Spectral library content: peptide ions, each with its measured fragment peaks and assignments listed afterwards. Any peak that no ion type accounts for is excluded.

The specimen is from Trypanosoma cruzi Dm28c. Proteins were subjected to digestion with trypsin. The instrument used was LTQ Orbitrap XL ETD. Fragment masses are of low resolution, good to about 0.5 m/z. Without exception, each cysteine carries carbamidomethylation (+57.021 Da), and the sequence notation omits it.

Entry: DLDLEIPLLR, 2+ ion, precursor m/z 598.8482
201.10, 10 [a2]
229.07, 9 [b2]
344.14, 32 [b3]
427.25, 3 [y7^2]
429.22, 8 [a4]
457.29, 16 [b4]
458.29, 3 [b4 isotope]
498.37, 100 [y4]
499.36, 24 [y4 isotope]
541.34, 4 [y9^2]
558.30, 9 [a5]
568.22, 14 [b5-H2O]
569.34, 3 [b5-H2O isotope]
611.43, 63 [y5]
612.51, 17 [y5 isotope]
671.39, 4 [a6]
681.37, 6 [b6-H2O]
699.35, 49 [b6]
700.38, 14 [b6 isotope]
740.44, 70 [y6]
741.45, 15 [y6 isotope]
853.55, 13 [y7]
854.64, 5 [y7 isotope]
909.58, 2 [b8]
968.56, 22 [y8]
969.65, 9 [y8 isotope]
1022.57, 7 [b9]
1023.66, 2 [b9 isotope]
Estimated confidence: very high, 99%